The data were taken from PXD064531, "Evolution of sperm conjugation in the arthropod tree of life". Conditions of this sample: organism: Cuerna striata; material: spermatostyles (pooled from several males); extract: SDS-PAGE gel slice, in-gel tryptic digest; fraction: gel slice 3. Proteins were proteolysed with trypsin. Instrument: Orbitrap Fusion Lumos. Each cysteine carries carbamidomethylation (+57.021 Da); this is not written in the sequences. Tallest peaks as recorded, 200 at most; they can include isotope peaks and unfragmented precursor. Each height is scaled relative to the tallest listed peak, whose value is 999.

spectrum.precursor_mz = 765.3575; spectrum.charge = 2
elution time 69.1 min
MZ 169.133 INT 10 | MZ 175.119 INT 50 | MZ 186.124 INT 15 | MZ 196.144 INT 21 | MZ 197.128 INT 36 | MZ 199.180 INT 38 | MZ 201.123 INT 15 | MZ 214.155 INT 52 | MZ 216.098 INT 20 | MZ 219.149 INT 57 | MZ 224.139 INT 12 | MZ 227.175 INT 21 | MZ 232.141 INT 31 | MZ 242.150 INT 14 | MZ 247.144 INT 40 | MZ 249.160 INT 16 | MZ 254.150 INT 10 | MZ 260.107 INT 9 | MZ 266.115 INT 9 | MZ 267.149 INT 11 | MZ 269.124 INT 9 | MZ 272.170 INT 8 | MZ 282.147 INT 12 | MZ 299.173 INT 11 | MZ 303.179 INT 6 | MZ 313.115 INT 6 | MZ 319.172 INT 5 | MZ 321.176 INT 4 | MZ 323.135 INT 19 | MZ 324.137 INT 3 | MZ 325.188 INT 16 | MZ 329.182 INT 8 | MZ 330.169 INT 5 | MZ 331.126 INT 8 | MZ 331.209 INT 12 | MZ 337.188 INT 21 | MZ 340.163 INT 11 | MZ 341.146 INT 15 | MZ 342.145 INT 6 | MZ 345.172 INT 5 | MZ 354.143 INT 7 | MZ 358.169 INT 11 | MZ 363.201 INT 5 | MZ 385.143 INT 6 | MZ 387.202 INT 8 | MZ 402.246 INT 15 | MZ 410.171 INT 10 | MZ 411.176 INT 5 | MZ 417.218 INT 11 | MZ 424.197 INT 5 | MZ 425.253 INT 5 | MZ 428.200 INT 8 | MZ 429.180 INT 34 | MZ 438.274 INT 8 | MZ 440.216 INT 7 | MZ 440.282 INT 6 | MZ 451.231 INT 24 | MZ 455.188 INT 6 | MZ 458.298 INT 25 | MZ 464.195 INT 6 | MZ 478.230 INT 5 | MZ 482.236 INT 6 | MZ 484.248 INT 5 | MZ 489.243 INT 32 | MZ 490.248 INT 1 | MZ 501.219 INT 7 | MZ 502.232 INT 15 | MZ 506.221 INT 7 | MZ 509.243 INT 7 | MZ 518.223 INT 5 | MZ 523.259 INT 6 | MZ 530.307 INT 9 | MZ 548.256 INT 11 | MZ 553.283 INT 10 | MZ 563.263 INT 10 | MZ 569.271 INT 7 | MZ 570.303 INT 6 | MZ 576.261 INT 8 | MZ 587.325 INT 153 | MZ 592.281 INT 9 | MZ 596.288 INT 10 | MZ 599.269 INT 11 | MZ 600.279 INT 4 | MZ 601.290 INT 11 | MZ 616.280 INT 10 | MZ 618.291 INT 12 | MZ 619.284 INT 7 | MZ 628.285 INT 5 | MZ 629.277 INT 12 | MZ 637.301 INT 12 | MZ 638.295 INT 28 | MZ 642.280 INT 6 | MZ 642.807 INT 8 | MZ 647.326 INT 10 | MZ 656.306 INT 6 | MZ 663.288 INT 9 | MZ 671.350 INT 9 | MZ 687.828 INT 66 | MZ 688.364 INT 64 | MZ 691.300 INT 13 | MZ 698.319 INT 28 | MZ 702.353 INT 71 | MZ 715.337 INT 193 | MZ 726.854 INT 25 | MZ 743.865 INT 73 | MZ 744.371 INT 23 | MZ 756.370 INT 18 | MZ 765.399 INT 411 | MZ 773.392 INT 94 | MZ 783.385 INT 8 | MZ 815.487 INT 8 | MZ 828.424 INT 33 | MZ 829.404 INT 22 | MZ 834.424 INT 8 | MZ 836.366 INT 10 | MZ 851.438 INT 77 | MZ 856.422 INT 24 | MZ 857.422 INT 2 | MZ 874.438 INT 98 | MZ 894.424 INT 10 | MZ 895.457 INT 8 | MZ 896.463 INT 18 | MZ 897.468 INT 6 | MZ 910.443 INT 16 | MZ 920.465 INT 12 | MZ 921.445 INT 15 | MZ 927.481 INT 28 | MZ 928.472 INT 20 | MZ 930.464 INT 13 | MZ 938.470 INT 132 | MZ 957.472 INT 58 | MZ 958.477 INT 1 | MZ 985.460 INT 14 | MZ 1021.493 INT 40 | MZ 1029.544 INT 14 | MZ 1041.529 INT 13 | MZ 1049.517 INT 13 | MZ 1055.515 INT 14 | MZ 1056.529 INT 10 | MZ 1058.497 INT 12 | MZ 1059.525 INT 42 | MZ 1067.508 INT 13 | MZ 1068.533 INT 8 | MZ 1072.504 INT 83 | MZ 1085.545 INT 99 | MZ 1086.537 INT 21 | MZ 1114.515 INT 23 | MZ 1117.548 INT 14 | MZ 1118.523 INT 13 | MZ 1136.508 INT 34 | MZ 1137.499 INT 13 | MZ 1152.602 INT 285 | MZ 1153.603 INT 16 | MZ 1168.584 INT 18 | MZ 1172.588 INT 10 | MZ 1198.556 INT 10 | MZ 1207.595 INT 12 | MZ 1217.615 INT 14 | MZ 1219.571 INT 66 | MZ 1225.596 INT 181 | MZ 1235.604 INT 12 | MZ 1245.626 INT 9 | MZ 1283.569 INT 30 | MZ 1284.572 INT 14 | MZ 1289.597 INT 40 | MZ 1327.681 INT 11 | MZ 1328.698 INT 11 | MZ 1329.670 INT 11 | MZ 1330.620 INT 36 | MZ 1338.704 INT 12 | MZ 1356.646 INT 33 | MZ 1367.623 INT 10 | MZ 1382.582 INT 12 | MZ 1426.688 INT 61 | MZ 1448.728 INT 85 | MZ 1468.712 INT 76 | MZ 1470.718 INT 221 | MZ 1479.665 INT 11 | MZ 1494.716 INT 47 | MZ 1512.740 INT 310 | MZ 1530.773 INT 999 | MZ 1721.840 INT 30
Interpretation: VFFDM(ox)TADGQAVGR - 90%
Mods: oxidation on M5
Formula: C66H100N18O22S
Explained intensity: 16%
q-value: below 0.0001
Protein: Peptidyl-prolyl cis-trans isomerase (g.10035, A0A1B6G2X9)
Precursor neutral mass: 1528.700 Da
Order taken from the database: V1-F2
Peak assignments: 175.12: y(1)+ | 232.14: y(2)+ | 331.21: y(3)+ | 402.25: y(4)+ | 530.31: y(5)+ | 587.33: y(6)+ | 702.35: y(7)+ | 773.39: y(8)+ | 387.20: y(8)++ | 874.44: y(9)+ | 1136.51: y(11)+ | 1283.57: y(12)+ | 247.14: b(2)+ | 509.24: b(4)+ | 570.30: y(6)-NH3+ | 756.37: y(8)-NH3+ | 856.42: y(9)-H2O+ | 957.47: y(10)-CH4SO+ | 502.23: y(10)-H2O++ | 1072.50: y(11)-CH4SO+ | 1219.57: y(12)-CH4SO+ | 219.15: a(2)+ | 857.42: y(9)-H2O+ M+1 | 958.48: y(10)-CH4SO+ M+1 | 1284.57: y(12)+ M+1